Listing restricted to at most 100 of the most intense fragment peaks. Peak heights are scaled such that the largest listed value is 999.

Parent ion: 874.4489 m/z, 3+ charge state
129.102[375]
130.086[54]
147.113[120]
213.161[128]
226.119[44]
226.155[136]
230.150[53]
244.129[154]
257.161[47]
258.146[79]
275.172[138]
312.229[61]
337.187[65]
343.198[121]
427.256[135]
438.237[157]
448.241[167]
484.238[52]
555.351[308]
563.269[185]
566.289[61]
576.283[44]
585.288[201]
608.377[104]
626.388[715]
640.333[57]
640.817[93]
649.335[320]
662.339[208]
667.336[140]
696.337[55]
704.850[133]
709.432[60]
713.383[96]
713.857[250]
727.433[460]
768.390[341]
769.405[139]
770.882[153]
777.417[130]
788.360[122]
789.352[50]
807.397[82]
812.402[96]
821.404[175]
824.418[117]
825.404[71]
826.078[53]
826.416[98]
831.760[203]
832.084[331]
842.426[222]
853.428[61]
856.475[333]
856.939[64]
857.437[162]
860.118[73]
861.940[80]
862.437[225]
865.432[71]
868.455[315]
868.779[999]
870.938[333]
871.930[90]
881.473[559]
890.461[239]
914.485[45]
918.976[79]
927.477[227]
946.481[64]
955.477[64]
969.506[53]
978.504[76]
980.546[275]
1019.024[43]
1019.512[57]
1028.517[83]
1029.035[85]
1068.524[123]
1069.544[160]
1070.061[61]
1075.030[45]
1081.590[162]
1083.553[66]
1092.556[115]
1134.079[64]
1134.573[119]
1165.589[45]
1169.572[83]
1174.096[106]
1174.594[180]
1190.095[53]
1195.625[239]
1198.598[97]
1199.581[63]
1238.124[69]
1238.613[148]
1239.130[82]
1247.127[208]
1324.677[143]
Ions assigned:
129.102  y1-H2O
130.086  y1-NH3
147.113  y1
213.161  internal VI
226.155  b2
230.150  internal TK
257.161  y2-H2O
258.146  y2-NH3
275.172  y2
337.187  b3-H2O
438.237  y3
484.238  b4
566.289  y4
576.283  b10-H2O++
585.288  b5
640.333  b11-H2O++
640.817  b11-NH3++
649.335  b11++
667.336  y5
704.850  b12-H2O++
713.383  b6
713.857  b12++
768.390  y6
770.882  b13++
777.417  y13++
812.402  b14-H2O++
821.404  b14++
824.418  b7-H2O
825.404  b7-NH3
842.426  b7
861.940  b15-H2O++
868.455  parent-H2O+++
868.779  parent-NH3+++
870.938  b15++
881.473  y7
890.461  y15++
918.976  b16-NH3++
927.477  b16++
980.546  y8
1019.024  y17++
1019.512  b18-H2O++
1028.517  b18++
1068.524  b9
1069.544  y18++
1081.590  y9
1083.553  b19-H2O++
1092.556  b19++
1134.079  y19++
1134.573  y19++ M+1
1169.572  b10
1174.096  b20++
1174.594  b20++ M+1
1190.095  y20-NH3++
1195.625  y10
1198.598  y20++
1238.124  b21++
1238.613  y21-NH3++
1247.127  y21++
1324.677  y11
Shortlist: {"KPEETKEPETKENTVITTQYQK": 0.99}
Precursor error: +0.6 ppm
Share of listed intensity explained: 63%
Bond coverage: 20 of 21
From protein: Translation initiation factor IF-2 (infB, F0RCH9)
Organism: Cellulophaga lytica
Neutral mass: 2620.325 Da
Order taken from the database: P8-E9

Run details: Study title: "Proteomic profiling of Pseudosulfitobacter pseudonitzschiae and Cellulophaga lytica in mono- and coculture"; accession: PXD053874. Species in the dataset: Cellulophaga lytica and Pseudosulfitobacter pseudonitzschiae. Conditions of this sample: material: cells from agar colonies; medium: RMAR agar (1.2% agar). The protein sample was treated with trypsin for digestion. Precursors were fragmented using HCD; instrument: Orbitrap Exploris 480.